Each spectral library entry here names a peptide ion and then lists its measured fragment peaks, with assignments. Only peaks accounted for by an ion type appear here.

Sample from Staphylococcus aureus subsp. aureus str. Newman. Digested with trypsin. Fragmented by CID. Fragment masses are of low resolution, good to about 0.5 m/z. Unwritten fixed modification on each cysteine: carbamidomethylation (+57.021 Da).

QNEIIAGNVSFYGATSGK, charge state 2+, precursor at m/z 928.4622
<pre>
468.24=0.222 = b4-NH3
581.41=0.194 = b5-NH3
683.48=0.354 = y7
813.57=0.234 = y8-NH3
830.59=0.190 = y8
864.58=0.299 = y17++
917.50=0.715 = y9
919.41=0.561 = precursor-H2O++
1016.58=0.251 = y10
1155.55=0.188 = b11-H2O
1187.60=0.806 = y12
1258.69=1.000 = y13
1371.88=0.578 = y14
</pre>
Conf.: 99%

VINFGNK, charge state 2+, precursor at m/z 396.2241
<pre>
185.15=0.240 = a2
213.13=0.178 = b2
318.17=0.036 = y3
327.22=0.038 = b3
387.42=0.078 = precursor-H2O++
465.28=0.073 = y4
579.35=1.000 = y5
692.43=0.065 = y6
</pre>
Conf.: 99%

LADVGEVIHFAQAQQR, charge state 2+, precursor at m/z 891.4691
<pre>
502.29=0.162 = y4
567.31=0.060 = b6-H2O
585.31=0.076 = b6
630.47=0.169 = y5
666.53=0.067 = b7-H2O
684.31=0.171 = b7
692.52=0.153 = y12++
701.50=0.324 = y6
733.02=0.080 = y13-H2O++
741.99=0.441 = y13++
797.65=0.072 = b8
799.54=0.109 = y14++
834.92=0.084 = y15++
848.50=0.453 = y7
934.71=0.204 = b9
985.57=1.000 = y8
986.63=0.112 = y8 13C
1063.70=0.059 = b10-H2O
1064.62=0.076 = b10-NH3
1081.68=0.259 = b10
1098.65=0.619 = y9
1099.61=0.130 = y9 13C
1152.59=0.117 = b11
1197.78=0.169 = y10
1280.83=0.117 = b12
1366.77=0.073 = y12-NH3
1367.86=0.062 = y12-NH3 13C
1383.80=0.120 = y12
</pre>
Conf.: 99%